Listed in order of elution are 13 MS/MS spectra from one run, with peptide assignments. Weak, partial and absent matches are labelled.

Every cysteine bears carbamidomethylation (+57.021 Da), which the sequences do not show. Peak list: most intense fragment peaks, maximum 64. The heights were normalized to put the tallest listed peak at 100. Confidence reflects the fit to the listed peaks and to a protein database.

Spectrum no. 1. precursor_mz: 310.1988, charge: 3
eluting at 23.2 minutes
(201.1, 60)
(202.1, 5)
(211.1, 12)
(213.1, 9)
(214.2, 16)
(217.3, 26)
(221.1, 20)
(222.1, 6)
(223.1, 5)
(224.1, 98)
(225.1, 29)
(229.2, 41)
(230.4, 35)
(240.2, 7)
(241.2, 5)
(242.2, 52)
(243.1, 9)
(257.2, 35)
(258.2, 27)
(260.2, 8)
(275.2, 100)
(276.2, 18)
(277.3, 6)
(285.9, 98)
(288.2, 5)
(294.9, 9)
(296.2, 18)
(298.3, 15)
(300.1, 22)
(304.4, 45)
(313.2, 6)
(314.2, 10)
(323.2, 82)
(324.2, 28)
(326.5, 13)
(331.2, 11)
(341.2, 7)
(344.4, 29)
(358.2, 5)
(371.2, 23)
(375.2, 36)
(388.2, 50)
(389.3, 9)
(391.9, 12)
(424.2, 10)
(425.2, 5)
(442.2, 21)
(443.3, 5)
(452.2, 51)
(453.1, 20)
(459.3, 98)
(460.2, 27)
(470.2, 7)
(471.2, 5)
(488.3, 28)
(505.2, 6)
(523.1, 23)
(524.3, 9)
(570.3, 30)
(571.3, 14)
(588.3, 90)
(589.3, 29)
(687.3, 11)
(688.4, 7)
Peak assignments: 275.2 is y2 +KK | 388.2 is y3 +L | 459.3 is y4 +A | 588.3 is y5 +E | 294.9 is y5++ | 687.3 is y6 +V | 344.4 is y6++ | 242.2 is b2 +QL | 341.2 is b3 +V | 470.2 is b4 +E | 257.2 is y2-H2O | 323.2 is b3-H2O | 214.2 is a2 | 313.2 is a3 | 391.9 is b7++ or y7-H2O++ | 304.4 is prec-H2O+++ | 389.3 is y3 M+1 | 460.2 is y4 M+1 | 589.3 is y5 M+1
Suggested sequence: QLVEALKK, probability 99%

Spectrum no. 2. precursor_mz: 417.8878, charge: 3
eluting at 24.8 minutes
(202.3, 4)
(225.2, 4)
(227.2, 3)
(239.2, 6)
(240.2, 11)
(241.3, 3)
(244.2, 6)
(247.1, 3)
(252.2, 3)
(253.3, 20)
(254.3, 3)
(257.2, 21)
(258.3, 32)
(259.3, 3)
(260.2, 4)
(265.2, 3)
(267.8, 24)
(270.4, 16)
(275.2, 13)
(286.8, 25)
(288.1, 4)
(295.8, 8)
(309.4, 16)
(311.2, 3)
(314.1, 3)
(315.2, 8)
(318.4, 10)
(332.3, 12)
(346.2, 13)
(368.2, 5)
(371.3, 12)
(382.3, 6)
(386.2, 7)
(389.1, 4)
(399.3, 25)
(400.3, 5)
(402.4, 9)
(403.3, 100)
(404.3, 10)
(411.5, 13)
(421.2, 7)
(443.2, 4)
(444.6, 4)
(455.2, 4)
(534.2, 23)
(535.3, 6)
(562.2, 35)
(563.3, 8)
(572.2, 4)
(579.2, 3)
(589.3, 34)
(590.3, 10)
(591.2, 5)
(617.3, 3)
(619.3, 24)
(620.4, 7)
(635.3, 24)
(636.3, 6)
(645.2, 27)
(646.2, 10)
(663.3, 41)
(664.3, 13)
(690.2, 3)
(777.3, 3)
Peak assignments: 275.2 is y2 +QK | 346.2 is y3 +A | 403.3 is y4 +G | 589.3 is y5 +W | 399.3 is b3 +LRE | 562.2 is b4 +Y | 663.3 is b5 +T | 332.3 is b5++ | 257.2 is y2-H2O | 386.2 is y4-NH3 | 252.2 is b2-H2O | 371.3 is a3 | 400.3 is b3 M+1 | 404.3 is y4 M+1 | 563.3 is b4 M+1 | 590.3 is y5 M+1 | 664.3 is b5 M+1
Suggested sequence: LREYTWGAQK, probability 99%

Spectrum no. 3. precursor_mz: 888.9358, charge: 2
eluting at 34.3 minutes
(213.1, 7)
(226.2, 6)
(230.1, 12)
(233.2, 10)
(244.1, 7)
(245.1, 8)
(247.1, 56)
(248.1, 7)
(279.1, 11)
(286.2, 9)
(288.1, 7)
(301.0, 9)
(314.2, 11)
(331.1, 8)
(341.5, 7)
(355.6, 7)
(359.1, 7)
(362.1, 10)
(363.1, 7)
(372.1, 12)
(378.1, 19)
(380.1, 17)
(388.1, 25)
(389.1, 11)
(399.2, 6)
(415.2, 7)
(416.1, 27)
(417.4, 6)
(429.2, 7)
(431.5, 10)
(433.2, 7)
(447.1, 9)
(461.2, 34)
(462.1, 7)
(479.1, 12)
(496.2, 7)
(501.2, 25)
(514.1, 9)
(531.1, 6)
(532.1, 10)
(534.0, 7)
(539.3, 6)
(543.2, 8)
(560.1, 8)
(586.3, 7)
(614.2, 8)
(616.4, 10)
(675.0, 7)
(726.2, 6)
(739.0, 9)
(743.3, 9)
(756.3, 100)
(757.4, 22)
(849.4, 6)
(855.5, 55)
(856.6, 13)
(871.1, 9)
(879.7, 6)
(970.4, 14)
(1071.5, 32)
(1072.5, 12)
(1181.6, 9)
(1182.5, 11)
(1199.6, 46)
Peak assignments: 288.1 is y2 +IR | 416.1 is y3 +Q | 756.3 is y6 +PQD | 855.5 is y7 +V | 970.4 is y8 +D | 1071.5 is y9 +T | 1199.6 is y10 +Q | 247.1 is b2 +VM[+15.9949] | 378.1 is b3 +M | 479.1 is b4 +T | 399.2 is y3-NH3 | 514.1 is y4-NH3 | 1181.6 is y10-H2O | 1182.5 is y10-NH3 | 461.2 is b4-H2O | 560.1 is b5-H2O | 757.4 is y6 M+1 | 856.6 is y7 M+1 | 1072.5 is y9 M+1
Suggested sequence: VM[+15.9949]MTVQTDVPQDQIR, probability 98%

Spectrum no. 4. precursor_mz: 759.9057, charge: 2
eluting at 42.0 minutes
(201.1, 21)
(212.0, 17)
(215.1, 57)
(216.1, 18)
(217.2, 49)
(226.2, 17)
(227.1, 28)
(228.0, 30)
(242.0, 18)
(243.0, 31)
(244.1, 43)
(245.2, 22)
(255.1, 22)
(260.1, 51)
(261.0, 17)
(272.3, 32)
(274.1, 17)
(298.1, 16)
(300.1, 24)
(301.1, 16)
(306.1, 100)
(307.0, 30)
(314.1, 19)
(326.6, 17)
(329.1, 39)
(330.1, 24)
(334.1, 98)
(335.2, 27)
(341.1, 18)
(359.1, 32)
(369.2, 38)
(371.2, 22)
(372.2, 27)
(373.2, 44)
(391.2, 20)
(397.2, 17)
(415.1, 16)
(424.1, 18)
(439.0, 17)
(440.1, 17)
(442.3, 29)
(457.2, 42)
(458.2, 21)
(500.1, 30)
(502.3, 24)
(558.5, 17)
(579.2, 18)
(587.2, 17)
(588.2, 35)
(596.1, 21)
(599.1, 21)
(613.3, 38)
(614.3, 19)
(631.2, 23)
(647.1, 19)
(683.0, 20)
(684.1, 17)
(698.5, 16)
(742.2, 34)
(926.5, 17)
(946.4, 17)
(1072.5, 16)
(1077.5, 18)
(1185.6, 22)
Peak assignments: 457.2 is y4 | 558.5 is y5 +T | 946.4 is y8 +IQM[+15.9949] | 1077.5 is y9 +M | 215.1 is b2 +TL | 329.1 is b3 +N | 442.3 is b4 +L | 228.0 is y2-H2O | 424.1 is b4-H2O
Suggested sequence: TLNLMIQM[+15.9949]TPNVK, probability 70%; TLNLM[+15.9949]IQMTPNVK, probability 20%
These differ only in where the modification sits.

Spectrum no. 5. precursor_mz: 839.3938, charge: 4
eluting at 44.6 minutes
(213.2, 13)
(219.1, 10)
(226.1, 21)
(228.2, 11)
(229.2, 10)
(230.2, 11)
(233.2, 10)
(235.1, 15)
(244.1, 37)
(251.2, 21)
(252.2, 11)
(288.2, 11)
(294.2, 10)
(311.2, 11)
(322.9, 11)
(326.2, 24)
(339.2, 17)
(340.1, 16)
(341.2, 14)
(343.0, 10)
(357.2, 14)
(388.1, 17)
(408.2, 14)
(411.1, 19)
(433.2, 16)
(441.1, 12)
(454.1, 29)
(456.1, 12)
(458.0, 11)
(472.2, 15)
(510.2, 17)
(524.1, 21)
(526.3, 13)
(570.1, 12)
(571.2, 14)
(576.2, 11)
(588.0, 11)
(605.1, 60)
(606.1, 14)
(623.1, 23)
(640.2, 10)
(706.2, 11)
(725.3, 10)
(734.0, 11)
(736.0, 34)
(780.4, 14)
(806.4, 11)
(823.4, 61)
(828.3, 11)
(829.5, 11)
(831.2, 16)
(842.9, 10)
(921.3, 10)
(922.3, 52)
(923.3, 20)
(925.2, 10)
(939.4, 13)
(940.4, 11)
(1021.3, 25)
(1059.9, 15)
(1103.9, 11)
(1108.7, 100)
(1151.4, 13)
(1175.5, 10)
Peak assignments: 510.2 is y5 | 736.0 is y18+++ | 251.2 is b2 +LH | 411.1 is b3 +C | 524.1 is b4 +I | 939.4 is b8 | 706.2 is b6-H2O | 922.3 is b8-NH3 | 605.1 is b5-H2O or y6-H2O | 623.1 is b5 or y6 | 923.3 is b8-NH3 M+1
Suggested sequence: LHCIVTSQPLDDEYTQYCNEHQIGIHLA, probability 90%

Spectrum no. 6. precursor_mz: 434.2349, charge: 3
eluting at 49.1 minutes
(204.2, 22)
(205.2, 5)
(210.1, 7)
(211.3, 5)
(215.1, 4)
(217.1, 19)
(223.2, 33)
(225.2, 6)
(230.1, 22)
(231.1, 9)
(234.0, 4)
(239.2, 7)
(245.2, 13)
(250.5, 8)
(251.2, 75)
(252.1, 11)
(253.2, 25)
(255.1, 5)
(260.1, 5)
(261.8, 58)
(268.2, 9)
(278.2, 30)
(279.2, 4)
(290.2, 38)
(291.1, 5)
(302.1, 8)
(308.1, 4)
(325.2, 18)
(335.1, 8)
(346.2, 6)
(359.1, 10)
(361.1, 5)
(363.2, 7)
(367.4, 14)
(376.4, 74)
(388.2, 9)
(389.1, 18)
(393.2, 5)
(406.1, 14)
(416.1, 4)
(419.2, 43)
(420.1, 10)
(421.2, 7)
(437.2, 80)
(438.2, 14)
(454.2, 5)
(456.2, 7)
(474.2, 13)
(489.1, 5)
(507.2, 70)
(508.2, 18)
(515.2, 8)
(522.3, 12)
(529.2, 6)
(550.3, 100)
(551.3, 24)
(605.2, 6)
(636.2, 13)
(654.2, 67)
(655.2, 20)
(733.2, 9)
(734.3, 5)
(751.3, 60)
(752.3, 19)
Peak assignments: 278.2 is y2 +MK | 406.1 is y3 +Q | 507.2 is y4 +T | 654.2 is y5 +F | 751.3 is y6 +P | 376.4 is y6++ | 251.2 is b2 +HL | 437.2 is b3 +W | 550.3 is b4 +L | 260.1 is y2-H2O | 388.2 is y3-H2O | 489.1 is y4-H2O | 419.2 is b3-H2O | 223.2 is a2 | 522.3 is a4 | 420.1 is b3-H2O M+1 | 438.2 is b3 M+1 | 508.2 is y4 M+1 | 551.3 is b4 M+1 | 655.2 is y5 M+1 | 752.3 is y6 M+1
Suggested sequence: HLWLPFTQMK, probability 99%

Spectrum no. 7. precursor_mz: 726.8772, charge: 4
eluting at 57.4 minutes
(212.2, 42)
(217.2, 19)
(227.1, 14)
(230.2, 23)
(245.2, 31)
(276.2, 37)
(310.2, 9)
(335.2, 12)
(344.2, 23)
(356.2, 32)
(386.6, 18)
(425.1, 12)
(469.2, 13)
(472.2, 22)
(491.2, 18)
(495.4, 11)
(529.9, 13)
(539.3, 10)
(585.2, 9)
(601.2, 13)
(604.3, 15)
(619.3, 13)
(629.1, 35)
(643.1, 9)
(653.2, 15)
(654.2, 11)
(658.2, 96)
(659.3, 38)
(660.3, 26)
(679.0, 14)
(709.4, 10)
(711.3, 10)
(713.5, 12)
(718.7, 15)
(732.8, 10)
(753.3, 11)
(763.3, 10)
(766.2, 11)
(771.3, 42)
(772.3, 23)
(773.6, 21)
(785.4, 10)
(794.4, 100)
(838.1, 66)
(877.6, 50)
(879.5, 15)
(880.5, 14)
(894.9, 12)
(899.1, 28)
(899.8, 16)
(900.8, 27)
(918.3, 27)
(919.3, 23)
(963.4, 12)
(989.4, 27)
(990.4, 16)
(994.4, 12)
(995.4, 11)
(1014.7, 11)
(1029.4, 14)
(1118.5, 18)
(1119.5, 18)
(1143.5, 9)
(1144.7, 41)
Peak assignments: 335.2 is y2 +CR | 472.2 is y3 +H | 601.2 is y4 +E | 658.2 is y5 +G | 771.3 is y6 +I | 918.3 is y7 +F | 989.4 is y8 +A | 495.4 is y8++ | 1118.5 is y9 +E | 529.9 is y13+++ | 899.1 is y15++ +PI | 276.2 is b2 +M[+15.9949]K | 619.3 is b5 +PFV | 310.2 is b5++ | 879.5 is b7 +FI | 994.4 is b17++ | 753.3 is y6-H2O | 356.2 is b3-NH3 | 963.4 is y16++ or b8-NH3 | 659.3 is y5 M+1 | 772.3 is y6 M+1 | 990.4 is y8 M+1
Suggested sequence: M[+15.9949]KPFVFITKPIPEEIEAFIGEHCR, probability 99%

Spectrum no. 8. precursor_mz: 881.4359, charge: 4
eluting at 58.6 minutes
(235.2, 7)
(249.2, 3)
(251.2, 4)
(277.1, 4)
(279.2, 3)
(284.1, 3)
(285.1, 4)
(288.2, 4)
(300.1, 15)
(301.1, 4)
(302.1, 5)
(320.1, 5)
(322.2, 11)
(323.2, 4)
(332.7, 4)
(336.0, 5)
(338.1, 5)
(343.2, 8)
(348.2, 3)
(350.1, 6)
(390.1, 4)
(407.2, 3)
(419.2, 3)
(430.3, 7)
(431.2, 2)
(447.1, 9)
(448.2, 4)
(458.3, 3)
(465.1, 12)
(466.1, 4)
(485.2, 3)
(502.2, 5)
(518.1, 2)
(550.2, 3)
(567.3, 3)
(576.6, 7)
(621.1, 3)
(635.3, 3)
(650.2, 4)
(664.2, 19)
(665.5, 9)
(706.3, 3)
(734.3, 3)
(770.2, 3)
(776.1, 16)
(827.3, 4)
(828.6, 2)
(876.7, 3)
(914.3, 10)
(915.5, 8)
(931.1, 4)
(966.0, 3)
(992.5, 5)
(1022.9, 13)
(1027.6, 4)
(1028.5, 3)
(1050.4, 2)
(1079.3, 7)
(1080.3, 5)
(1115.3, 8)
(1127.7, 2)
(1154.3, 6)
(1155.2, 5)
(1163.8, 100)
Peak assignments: 343.2 is y3 +PVK | 430.3 is y4 +S | 567.3 is y5 +H | 664.2 is y6 +P | 827.3 is y7 +Y | 914.3 is y8 +S | 1027.6 is y9 +I | 1022.9 is y18++ | 776.1 is y21+++ +PAL | 300.1 is b3 +GLE | 447.1 is b4 +F | 635.3 is b6 +MG | 734.3 is b7 +V | 431.2 is y4 M+1 | 448.2 is b4 M+1 | 1028.5 is y9 M+1
Suggested sequence: GLEFMGVYWDPALNNVRGEEAFISYPHSPVK, probability 99%

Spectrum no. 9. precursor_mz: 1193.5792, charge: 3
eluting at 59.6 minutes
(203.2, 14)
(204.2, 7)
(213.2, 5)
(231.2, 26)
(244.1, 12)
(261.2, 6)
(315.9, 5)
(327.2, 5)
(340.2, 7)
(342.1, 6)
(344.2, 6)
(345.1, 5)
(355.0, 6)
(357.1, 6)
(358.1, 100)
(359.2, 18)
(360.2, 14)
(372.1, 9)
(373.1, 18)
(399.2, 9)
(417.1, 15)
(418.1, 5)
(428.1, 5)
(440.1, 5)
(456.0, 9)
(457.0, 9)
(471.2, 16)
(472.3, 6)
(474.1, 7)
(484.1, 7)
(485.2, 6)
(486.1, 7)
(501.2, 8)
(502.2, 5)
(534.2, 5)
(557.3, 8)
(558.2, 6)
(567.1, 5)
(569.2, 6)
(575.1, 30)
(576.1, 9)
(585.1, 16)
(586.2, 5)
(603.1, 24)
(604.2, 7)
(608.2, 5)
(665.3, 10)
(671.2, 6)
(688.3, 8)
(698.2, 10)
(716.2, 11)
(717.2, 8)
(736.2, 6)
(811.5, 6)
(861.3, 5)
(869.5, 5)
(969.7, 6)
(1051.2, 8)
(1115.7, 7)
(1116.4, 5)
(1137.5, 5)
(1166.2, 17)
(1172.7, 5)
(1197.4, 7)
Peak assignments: 261.2 is y3 +GGK | 358.1 is y4 +P | 471.2 is y5 +L | 608.2 is y6 +H | 665.3 is y7 +G | 231.2 is b2 +TE | 417.1 is b4 +EG | 603.1 is b5 +W | 716.2 is b6 +I | 244.1 is y3-NH3 | 340.2 is y4-H2O | 342.1 is b3-H2O | 585.1 is b5-H2O | 698.2 is b6-H2O | 861.3 is b7-H2O | 575.1 is a5 | 688.3 is a6 | 359.2 is y4 M+1 | 418.1 is b4 M+1 | 472.3 is y5 M+1 | 586.2 is b5-H2O M+1 | 604.2 is b5 M+1
Suggested sequence: TEEGWIYAEGLTEYTVDEENRLLMAGHLPGGK, probability 90%

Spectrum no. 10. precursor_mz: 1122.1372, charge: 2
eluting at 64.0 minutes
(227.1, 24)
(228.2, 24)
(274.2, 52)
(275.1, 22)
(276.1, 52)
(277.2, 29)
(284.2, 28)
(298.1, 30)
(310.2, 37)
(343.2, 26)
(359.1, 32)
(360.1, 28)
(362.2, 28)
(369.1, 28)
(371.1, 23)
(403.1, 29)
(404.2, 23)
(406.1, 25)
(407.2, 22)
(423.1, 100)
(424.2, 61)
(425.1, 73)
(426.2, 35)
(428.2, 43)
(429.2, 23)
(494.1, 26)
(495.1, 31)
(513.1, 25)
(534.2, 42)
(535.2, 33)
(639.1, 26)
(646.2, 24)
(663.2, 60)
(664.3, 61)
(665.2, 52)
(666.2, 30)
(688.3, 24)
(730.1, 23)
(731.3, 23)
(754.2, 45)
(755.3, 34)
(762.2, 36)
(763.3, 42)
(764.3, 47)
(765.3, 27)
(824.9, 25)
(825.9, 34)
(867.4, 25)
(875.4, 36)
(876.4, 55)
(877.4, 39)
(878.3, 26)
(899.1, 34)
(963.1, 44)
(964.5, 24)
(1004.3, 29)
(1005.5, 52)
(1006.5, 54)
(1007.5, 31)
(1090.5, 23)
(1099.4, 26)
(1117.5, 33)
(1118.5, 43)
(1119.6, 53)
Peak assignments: 646.2 is y6 | 298.1 is b3 +ALI | 369.1 is b4 +A | 754.2 is b8 | 867.4 is b9 +I | 964.5 is b10 +P
Suggested sequence: ALIASGIQIPNYGSVLLTVADK, probability 90%

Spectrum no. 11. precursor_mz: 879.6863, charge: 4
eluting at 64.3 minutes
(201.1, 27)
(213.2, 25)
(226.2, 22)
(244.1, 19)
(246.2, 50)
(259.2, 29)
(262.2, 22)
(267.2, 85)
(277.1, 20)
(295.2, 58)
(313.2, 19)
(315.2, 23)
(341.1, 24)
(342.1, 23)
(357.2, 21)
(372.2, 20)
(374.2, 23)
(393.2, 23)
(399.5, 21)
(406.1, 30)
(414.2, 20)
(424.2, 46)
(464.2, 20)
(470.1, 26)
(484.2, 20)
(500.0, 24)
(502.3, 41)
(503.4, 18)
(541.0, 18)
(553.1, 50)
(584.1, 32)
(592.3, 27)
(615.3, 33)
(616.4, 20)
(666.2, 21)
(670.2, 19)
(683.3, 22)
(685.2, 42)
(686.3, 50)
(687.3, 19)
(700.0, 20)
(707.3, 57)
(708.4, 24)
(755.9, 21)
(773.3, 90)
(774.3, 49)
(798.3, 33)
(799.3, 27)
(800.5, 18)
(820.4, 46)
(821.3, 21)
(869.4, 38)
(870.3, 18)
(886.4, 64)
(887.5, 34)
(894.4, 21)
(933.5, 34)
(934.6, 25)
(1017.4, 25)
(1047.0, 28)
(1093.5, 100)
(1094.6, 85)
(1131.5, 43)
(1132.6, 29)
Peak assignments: 246.2 is y2 +VK | 374.2 is y3 +Q | 502.3 is y4 +Q | 615.3 is y5 +I | 686.3 is y6 +A | 773.3 is y7 +S | 886.4 is y8 +L | 1017.4 is y9 +M | 1131.5 is y10 +N | 201.1 is b2 +TV | 484.2 is y4-H2O | 683.3 is b7-H2O | 1093.5 is y20++ or b21++ | 503.4 is y4 M+1 | 687.3 is y6 M+1 | 774.3 is y7 M+1 | 887.5 is y8 M+1 | 1132.6 is y10 M+1
Suggested sequence: TVPQGMSALLAFNPDQEAEANEANMLSAIQQVK, probability 90%

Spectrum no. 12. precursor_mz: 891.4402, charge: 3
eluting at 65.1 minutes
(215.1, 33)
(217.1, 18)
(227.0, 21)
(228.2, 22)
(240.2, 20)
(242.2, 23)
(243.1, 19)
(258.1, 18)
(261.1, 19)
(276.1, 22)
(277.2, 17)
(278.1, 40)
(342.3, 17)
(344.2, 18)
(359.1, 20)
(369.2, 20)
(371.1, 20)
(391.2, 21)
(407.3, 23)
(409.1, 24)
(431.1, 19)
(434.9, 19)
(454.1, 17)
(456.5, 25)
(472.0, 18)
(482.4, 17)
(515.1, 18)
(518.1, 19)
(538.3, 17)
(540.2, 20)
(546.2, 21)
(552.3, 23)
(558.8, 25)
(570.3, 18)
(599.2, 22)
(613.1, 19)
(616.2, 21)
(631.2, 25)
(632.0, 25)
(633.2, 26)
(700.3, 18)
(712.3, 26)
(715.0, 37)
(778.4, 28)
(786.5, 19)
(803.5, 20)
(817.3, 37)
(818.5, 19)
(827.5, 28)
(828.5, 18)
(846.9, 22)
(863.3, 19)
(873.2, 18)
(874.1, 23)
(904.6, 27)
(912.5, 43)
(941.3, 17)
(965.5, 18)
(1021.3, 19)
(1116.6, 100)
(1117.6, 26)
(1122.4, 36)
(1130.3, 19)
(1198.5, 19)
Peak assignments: 276.1 is y2 +TR | 407.3 is y3 +M | 633.2 is y5 +LL | 803.5 is y7 +GL | 904.6 is y8 +T | 1116.6 is y10 +PD | 215.1 is b2 +TI | 344.2 is b3 +E | 431.1 is b4 +S | 258.1 is y2-H2O | 786.5 is y7-NH3 | 827.5 is y15++ or b15++ | 1117.6 is y10 M+1
Suggested sequence: TIESFAIQEAGM[+15.9949]FDPDTGLLLMTR, probability 99%

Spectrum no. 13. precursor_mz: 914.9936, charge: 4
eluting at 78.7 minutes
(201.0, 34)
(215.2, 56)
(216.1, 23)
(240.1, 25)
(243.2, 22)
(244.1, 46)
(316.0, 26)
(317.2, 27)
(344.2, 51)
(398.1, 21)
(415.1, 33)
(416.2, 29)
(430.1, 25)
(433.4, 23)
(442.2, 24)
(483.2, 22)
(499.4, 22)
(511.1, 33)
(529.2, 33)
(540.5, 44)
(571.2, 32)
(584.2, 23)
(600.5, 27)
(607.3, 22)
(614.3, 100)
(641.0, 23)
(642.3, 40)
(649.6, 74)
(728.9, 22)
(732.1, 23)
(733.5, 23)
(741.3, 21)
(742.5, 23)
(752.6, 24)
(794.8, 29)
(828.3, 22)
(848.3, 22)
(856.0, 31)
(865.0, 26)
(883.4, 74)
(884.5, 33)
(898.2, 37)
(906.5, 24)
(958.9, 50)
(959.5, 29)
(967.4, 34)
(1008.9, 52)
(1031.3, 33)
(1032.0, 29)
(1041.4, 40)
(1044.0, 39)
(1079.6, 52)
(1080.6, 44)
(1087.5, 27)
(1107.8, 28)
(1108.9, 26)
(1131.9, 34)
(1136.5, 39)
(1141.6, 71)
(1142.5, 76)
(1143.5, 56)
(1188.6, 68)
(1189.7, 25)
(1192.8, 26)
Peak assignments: 244.1 is y2 +PK | 741.3 is y7 | 1141.6 is y11 | 571.2 is y11++ | 967.4 is y18++ | 1031.3 is y20++ +GA | 1087.5 is y21++ +L | 584.2 is b5 | 883.4 is b8 +VSL | 1079.6 is b10 +PV | 540.5 is b10++ | 614.3 is b11++ +F | 649.6 is b12++ +A | 742.5 is b14++ +VS | 442.2 is b8++ or a4 | 884.5 is b8 M+1 | 1080.6 is b10 M+1
Suggested sequence: KLVENVSLPVFAVSLGAVESILSYPATMSHAAMPK, probability 90%

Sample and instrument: Source organism: Bacillus subtilis subsp. subtilis NCIB 3610 = ATCC 6051 = DSM 10. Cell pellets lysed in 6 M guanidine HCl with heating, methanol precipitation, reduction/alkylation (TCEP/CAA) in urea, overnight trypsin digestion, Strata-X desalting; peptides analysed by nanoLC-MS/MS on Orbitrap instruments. The sample: strain: NCIB 3610; material: pellicle biofilm cells; time: 28 h. The enzyme used for digestion was trypsin. Fragmentation: HCD. Fragment m/z values are accurate only to about 0.5.